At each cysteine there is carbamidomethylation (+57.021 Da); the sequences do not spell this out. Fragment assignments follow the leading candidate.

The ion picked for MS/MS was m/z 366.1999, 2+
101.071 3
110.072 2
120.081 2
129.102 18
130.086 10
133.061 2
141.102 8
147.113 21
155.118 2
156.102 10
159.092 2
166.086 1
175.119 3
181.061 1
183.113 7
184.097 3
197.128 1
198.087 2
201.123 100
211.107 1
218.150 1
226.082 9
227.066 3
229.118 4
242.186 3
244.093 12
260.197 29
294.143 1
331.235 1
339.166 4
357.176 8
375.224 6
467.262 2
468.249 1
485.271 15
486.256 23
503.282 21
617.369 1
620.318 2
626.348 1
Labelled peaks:
- y1, 147.113
- y2, 218.150
- y5, 503.282
- b2, 229.118
- y1-H2O, 129.102
- y1-NH3, 130.086
- y5-H2O, 485.271
- y5-NH3, 486.256
- b2-H2O, 211.107
- a2, 201.123
- int(GVEA), 357.176
Match: DLGVEAK
Posterior probability: 50%

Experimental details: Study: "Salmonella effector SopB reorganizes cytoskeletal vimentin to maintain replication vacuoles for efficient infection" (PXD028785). This one is from Homo sapiens. Experimental condition: material: cell lysate; extract: anti-vimentin immunoprecipitation. The proteins underwent trypsin digestion. Note that the data were acquired on Q Exactive HF with HCD fragmentation.